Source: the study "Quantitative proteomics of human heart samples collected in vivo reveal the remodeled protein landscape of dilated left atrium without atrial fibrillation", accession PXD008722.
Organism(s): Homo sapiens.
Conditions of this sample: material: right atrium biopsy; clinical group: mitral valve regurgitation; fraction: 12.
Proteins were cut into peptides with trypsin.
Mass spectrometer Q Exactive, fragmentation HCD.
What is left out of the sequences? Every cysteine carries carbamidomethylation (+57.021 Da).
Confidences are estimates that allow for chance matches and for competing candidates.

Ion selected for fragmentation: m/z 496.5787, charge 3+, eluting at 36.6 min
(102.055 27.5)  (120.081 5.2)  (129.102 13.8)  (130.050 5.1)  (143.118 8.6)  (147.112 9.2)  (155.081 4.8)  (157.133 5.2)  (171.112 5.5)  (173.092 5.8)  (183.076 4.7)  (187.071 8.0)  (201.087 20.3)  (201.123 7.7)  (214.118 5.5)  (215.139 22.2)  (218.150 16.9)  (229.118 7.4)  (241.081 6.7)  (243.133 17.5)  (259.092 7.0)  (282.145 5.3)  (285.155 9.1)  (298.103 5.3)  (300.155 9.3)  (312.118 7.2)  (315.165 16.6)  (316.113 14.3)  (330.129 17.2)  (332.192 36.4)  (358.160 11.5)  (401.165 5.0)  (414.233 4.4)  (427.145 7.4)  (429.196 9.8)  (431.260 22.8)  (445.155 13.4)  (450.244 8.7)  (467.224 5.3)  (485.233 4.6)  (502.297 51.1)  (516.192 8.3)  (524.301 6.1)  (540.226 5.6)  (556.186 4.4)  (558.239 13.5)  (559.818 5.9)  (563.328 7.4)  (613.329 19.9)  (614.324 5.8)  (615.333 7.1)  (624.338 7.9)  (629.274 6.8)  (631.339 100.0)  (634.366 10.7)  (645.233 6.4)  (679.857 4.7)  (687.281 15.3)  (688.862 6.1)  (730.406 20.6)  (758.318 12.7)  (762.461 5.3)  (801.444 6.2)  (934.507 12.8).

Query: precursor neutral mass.
It is 1486.714 Da, since (m/z − 1.00728) × 3 gives that value.

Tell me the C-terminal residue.
Lysine, i.e. K.

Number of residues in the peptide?
It contains 14 residues.

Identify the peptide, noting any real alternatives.
LQ[+0.9840]DAEEAVEAVNAK (98%)

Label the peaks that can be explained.
immonium E (102.055), y(1)-18 (129.102), internal-AV-28 (143.118), y(1) (147.112), internal-AV (171.112), internal-AE-28 (173.092), internal-AE-18 (183.076), internal-DA (187.071), internal-AE (201.087), y(2)-17 (201.123), internal-VN (214.118), a(2) (215.139), y(2) (218.150), internal-VE (229.118), internal-EE-18 (241.081), b(2) (243.133), internal-EE (259.092), internal-EAV-18 (282.145), internal-AVN (285.155), internal-EAV (300.155), internal-AEE-18 (312.118), y(3)-17 (315.165), internal-Q[+0.9840]DA (316.113), internal-AEE (330.129), y(3) (332.192), b(3) (358.160), internal-AEEA (401.165), y(4)-17 (414.233), b(4) (429.196), y(4) (431.260), internal-Q[+0.9840]DAE (445.155), y(5) (502.297), b(5)-18 (540.226), b(5) (558.239), y(6)-18 (613.329), y(6) (631.339), b(6) (687.281), y(7) (730.406), b(7) (758.318), y(8) (801.444)

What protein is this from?
Myosin-6 (MYH6, P13533), residues 1399 to 1412.

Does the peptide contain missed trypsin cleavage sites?
Missed cleavages: none.

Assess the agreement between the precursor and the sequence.
The theoretical value, m/z 496.5790, yields a relative error of -0.6 ppm.